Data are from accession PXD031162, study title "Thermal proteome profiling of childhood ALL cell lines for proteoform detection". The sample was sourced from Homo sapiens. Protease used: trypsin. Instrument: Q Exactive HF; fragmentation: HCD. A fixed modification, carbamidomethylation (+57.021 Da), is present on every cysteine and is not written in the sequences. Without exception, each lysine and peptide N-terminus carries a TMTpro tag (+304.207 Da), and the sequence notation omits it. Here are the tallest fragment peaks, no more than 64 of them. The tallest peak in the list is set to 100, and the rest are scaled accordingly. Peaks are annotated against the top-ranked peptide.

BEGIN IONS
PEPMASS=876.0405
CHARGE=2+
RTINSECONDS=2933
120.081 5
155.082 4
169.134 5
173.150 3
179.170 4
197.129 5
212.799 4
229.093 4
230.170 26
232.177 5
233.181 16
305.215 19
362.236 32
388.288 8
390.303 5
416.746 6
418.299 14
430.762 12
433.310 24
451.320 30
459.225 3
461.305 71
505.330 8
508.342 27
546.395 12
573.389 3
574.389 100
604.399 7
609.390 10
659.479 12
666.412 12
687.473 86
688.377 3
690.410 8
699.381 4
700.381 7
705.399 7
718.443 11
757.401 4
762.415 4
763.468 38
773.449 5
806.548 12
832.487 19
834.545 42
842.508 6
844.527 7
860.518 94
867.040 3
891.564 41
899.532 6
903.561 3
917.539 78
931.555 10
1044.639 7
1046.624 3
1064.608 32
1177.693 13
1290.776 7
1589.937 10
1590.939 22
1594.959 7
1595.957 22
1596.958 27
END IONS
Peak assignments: y1 +K 451.320, y2 +G 508.342, y3 +T 609.390, y4 +G 666.412, y5 +P 763.468, y6 +P 860.518, y6++ 430.762, y7 +G 917.539, y8 +F 1064.608, y9 +L 1177.693, y10 +L 1290.776, b1 +G 362.236, b2 +V 461.305, b3 +L 574.389, b4 +L 687.473, b5 +F 834.545, b6 +G 891.564, y6-H2O 842.508, y7-H2O 899.532, a2 433.310, a3 546.395, a4 659.479, a5 806.548, p-H2O++ 867.040, internal GP 155.082, F immonium 120.081, tag ion 305.215
Rank 1: GVLLFGPPGTGK
Reliability: very high, 99%
Calculated monoisotopic mass: 1750.0638 Da; Intensity explained: 72%; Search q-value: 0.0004; Neutral mass: 1750.066 Da; Residues whose order the peaks leave open: none